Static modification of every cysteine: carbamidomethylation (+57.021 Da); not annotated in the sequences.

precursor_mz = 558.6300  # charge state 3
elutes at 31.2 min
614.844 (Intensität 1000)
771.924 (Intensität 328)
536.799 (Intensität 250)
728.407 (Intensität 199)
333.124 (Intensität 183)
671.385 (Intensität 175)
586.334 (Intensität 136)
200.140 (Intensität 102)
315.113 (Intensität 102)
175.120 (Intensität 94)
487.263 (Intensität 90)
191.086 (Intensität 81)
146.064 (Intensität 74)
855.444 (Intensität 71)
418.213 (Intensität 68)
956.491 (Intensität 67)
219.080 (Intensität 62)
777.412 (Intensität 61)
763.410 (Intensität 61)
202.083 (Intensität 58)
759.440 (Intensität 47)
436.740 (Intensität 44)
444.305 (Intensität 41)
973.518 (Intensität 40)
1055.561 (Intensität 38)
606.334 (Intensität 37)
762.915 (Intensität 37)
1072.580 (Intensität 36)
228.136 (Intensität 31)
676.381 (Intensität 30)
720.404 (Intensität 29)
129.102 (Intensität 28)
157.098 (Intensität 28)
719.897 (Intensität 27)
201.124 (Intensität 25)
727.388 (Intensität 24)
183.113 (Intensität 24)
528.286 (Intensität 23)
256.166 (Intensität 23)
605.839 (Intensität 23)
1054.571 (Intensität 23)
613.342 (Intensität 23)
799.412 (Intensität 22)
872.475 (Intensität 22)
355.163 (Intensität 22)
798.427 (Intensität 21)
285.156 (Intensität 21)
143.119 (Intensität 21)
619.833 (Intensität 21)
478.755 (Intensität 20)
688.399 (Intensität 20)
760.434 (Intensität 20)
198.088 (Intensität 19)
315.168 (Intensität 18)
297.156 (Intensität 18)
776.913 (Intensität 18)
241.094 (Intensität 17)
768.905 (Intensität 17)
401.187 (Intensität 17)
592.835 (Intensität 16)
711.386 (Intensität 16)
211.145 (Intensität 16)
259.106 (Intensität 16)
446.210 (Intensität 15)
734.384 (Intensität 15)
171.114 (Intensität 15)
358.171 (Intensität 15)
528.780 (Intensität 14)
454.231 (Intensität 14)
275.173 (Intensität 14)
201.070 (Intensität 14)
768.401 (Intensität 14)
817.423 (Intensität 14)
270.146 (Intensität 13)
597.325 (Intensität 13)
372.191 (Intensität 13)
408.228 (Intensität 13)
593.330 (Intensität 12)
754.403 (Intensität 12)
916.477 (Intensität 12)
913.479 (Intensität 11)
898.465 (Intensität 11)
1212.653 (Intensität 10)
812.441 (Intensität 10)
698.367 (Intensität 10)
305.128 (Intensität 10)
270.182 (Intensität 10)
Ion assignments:
y1+ +R	175.12
y3+ +IR	444.31
y7++	408.23
y8+ +G	872.48
y8++	436.74
y9+ +T	973.52
y9++	487.26
y10+ +V	1072.58
y10++	536.80
y11++ +V	586.33
y12++ +G	614.84
y13++ +I	671.39
y14++ +N	728.41
y15++ +S	771.92
b2+ +MS	219.08
b3+ +N	333.12
b4+ +I	446.21
y5-NH3+	613.34
y6-NH3+	727.39
y7-NH3+	798.43
y8-NH3+	855.44
y9-NH3+	956.49
y9-NH3++	478.76
y10-H2O+	1054.57
y10-NH3+	1055.56
y10-NH3++	528.29
y12-H2O++	605.84
y12-NH3++	606.33
y14-NH3++	719.90
y15-H2O++	762.92
y15-NH3++	763.41
b2-H2O+	201.07
b3-H2O+	315.11
a2+	191.09
a3+	305.13
a4+	418.21
int GV-CO	129.10
int IG-CO	143.12
int GV	157.10
int IG	171.11
int VT-H2O	183.11
int NI-CO	200.14
int VT	201.12
int SN	202.08
int NI	228.14
int GVV	256.17
int IGV	270.18
int NIG	285.16
int SNI-H2O	297.16
int SNI	315.17
int SNIG	372.19
y14-NH3++ 13C	720.40
Best candidate: MSNIGVVTGANGEIRR (0.99)
Modified residues: none | Elemental formula: C68H120N24O23S | Calculated mass: 1672.8679 Da | Explained intensity: 85% | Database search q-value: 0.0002 | Precursor neutral mass: 1672.868 Da | Order not shown by the fragments: A10-E13, I14-R15

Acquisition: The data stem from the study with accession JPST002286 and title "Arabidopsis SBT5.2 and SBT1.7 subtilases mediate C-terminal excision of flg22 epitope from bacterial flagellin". The study sought Arabidopsis apoplastic proteases that cleave bacterial flagellin at the C-terminus of the flg22 epitope. Proteins secreted into submerged culture medium were separated by native two-dimensional electrophoresis, active gel pieces were found with a fluorescence-quenching substrate and identified by in-gel digestion proteomics. Flagellin digests made with medium from wild-type and subtilase mutant plants were compared, and the leaf apoplast proteome was compared with the submerged culture medium proteome. Sample details: organism: Arabidopsis thaliana; strain: Columbia; material: submerged culture medium; genotype: wild type; medium: B5 liquid medium with 1% sucrose; extract: Lys-C/trypsin digest. The digest was prepared with trypsin. Tandem mass spectra were obtained on Q Exactive by means of HCD fragmentation.